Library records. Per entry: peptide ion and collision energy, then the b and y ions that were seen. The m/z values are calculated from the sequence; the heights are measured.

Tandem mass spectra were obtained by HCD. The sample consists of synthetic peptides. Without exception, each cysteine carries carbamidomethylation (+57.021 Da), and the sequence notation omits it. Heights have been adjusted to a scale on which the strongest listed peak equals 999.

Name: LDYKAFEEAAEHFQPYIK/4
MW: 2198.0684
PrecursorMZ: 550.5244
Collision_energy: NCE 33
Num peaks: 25
147.113 549 y_1+
229.118 380 b_2+
260.197 320 y_2+
423.260 50 y_3+
466.753 320 y_7++
520.313 879 y_4+
531.274 40 y_8++
566.793 200 y_9++
591.314 50 b_5+
602.311 340 y_10++
603.305 480 y_15+++
648.372 160 y_5+
657.660 270 y_16+++
666.833 280 y_11++
696.002 400 y_17+++
731.354 260 y_12++
738.382 40 b_6+
795.440 380 y_6+
804.888 430 y_13++
840.389 999 b_14++
867.425 50 b_7+
904.454 230 y_15++
932.499 310 y_7+
1061.542 120 y_8+
1132.579 200 y_9+

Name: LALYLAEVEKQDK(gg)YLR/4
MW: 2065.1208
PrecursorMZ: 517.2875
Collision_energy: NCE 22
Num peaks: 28
175.119 30 y_1+
185.128 519 b_2+
288.203 40 y_2+
298.213 110 b_3+
347.206 40 y_4++
404.719 10 y_5++
431.570 130 y_9+++
451.266 90 y_3+
461.276 200 b_4+
474.584 50 y_10+++
498.263 100 y_11+++
532.796 90 y_7++
535.958 90 y_12+++
574.360 220 b_5+
590.312 410 y_13+++
597.317 420 y_8++
628.007 999 y_14+++
645.397 120 b_6+
646.852 559 y_9++
651.686 410 y_15+++
693.404 20 y_4+
711.373 599 y_10++
746.891 679 y_11++
774.440 120 b_7+
803.433 599 y_12++
808.431 30 y_5+
884.965 300 y_13++
936.490 20 y_6+

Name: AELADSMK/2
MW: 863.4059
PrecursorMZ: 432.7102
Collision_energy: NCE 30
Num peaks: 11
147.113 110 y_1+
201.087 589 b_2+
278.153 90 y_2+
314.171 40 b_3+
332.670 40 y_6++
365.185 230 y_3+
397.192 20 y_7++
480.212 240 y_4+
551.249 539 y_5+
664.333 999 y_6+
793.376 110 y_7+

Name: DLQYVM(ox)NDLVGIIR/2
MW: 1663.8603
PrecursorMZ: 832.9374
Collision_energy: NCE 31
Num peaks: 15
175.119 190 y_1+
229.118 490 b_2+
288.203 340 y_2+
357.177 999 b_3+
458.309 849 y_4+
520.240 480 b_4+
523.787 80 y_9++
557.377 280 y_5+
619.309 200 b_5+
670.461 210 y_6+
785.488 200 y_7+
899.531 559 y_8+
1046.566 949 y_9+
1145.635 759 y_10+
1308.698 609 y_11+

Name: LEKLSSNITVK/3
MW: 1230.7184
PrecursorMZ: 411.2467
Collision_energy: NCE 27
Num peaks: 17
147.113 729 y_1+
243.134 240 b_2+
246.181 350 y_2+
347.229 999 y_3+
371.229 260 b_3+
386.714 90 b_7++
460.313 480 y_4+
484.313 80 b_4+
495.303 619 y_9++
559.824 619 y_10++
571.345 40 b_5+
574.356 280 y_5+
658.377 70 b_6+
661.388 240 y_6+
748.420 679 y_7+
772.420 320 b_7+
861.504 759 y_8+

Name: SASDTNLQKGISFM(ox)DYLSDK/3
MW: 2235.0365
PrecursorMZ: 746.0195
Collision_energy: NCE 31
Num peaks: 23
147.113 260 y_1+
159.076 999 b_2+
246.108 90 b_3+
262.140 200 y_2+
349.172 480 y_3+
361.135 80 b_4+
462.256 180 y_4+
625.319 390 y_5+
689.310 200 b_7+
710.345 220 y_12++
740.346 370 y_6+
817.369 70 b_8+
830.916 100 y_14++
887.382 350 y_7+
887.938 160 y_15++
938.461 190 y_16++
995.975 150 y_17++
1002.485 160 b_10+
1034.450 170 y_8+
1039.491 430 y_18++
1121.482 440 y_9+
1291.588 250 y_11+
1419.682 70 y_12+

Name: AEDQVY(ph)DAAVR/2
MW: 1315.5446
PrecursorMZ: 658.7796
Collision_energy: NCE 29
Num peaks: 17
175.119 130 y_1+
201.087 290 b_2+
274.187 80 y_2+
316.114 130 b_3+
345.224 120 y_3+
416.262 160 y_4+
437.197 70 y_7++
444.173 140 b_4+
501.226 80 y_8++
531.289 170 y_5+
543.241 60 b_5+
558.740 140 y_9++
623.261 20 y_10++
774.318 999 y_6+
873.387 669 y_7+
1001.445 20 y_8+
1116.472 340 y_9+

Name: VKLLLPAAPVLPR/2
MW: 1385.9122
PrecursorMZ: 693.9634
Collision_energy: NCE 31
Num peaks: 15
228.171 80 b_2+
272.172 10 y_2+
341.255 60 b_3+
410.756 20 y_8++
454.339 70 b_4+
467.298 10 y_9++
567.423 140 b_5+
581.377 40 y_5+
644.429 20 y_12++
652.414 20 y_6+
723.451 20 y_7+
820.504 999 y_8+
933.588 180 y_9+
1046.672 120 y_10+
1159.756 110 y_11+

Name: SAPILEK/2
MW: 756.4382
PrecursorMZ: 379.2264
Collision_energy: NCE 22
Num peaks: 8
147.113 30 y_1+
159.076 190 b_2+
276.155 20 y_2+
300.192 999 y_5++
335.710 20 y_6++
389.239 70 y_3+
502.324 40 y_4+
599.376 589 y_5+

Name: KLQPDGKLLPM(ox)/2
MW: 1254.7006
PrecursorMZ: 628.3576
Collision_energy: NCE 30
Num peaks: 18
166.053 50 y_1+
242.186 50 b_2+
263.106 999 y_2+
370.245 210 b_3+
376.190 70 y_3+
497.308 30 b_9++
545.835 30 b_10++
564.310 20 y_10++
582.325 30 b_5+
639.346 10 b_6+
674.391 20 y_6+
767.441 40 b_7+
789.417 20 y_7+
880.525 60 b_8+
886.470 270 y_8+
993.609 440 b_9+
1014.529 20 y_9+
1127.613 30 y_10+